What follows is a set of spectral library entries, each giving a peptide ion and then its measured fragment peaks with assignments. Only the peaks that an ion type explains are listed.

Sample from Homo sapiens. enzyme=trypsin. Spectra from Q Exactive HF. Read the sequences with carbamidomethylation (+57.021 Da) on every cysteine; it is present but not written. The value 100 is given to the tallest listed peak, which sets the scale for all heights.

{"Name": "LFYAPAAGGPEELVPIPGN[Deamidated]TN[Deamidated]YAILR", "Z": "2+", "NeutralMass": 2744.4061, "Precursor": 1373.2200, "productMz": [120.081,136.076,169.097,175.119,227.102,233.165,240.134,261.159,288.203,297.155,354.176,356.145,382.175,424.222,467.263,469.228,472.329,495.261,568.300,635.387,663.349,734.389,750.415,791.409,848.430,851.462,966.489,1120.563,1203.575,1330.702,1429.769,1542.867], "intensity": [10,17,8,19,6,14,13,33,6,5,7,5,6,28,6,6,5,11,5,85,9,9,13,5,7,68,12,77,5,100,15,5], "ion": ["immonium F","immonium Y","int(AP)","y1","int(PE)","a2","int(APA)","b2","y2","int(PAAG)","int(PAAGG)","int(PEE)","int(FYA)","b3","a4","int(PEEL)","y4","b4","int(PEELV)","y5","b6","b7","y6","b8","b9","y7","y8","y10","b12","y12","y13","y14"]}
Confidence: 90%

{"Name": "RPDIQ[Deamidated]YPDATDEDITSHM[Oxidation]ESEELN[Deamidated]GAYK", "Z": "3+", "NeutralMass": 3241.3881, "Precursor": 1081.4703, "productMz": [110.071,129.102,130.086,136.075,147.112,254.160,310.175,369.186,381.215,438.235,553.260,611.317,666.344,712.803,774.379,863.387,968.460,986.457,1011.468,1057.502,1075.484,1075.785,1140.510,1223.542,1224.530,1273.579,1517.643], "intensity": [30,51,22,49,48,40,55,50,14,100,81,21,23,17,41,16,79,39,20,13,21,25,16,15,15,15,25], "ion": ["immonium H","y1-H2O","y1-NH3","immonium Y","y1","b2","y2","b3","y3","y4","y5","b5","y6","y12^2","b6","y15^2","b8-H2O","b8","y9","b9","parent-H2O^3","parent-NH3^3","y10","y11-CH4SO","b21^2","b11","b13"]}
Confidence: 95%

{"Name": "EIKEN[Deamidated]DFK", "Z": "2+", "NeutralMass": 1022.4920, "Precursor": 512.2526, "productMz": [102.055,120.081,129.102,130.086,147.112,215.138,276.171,294.180,353.215,360.103,373.172,391.188,409.207,482.258,488.197,500.269,503.245,524.234,597.287,615.296,653.275,712.308,730.325,763.353,781.369], "intensity": [5,21,100,22,42,36,6,75,3,3,7,11,20,11,18,4,13,10,8,5,13,10,4,3,12], "ion": ["a1","immonium F","y1-H2O","y1-NH3","y1","a2","y2-H2O","y2","b3-H2O","int(EN[Deamidated]D)","int(KEN[Deamidated])","y6^2","y3","b4-H2O","int(KEN[Deamidated]D)","b4","parent-H2O^2","y4","b5-H2O","b5","y5","b6-H2O","b6","y6-H2O","y6"]}
Confidence: 99%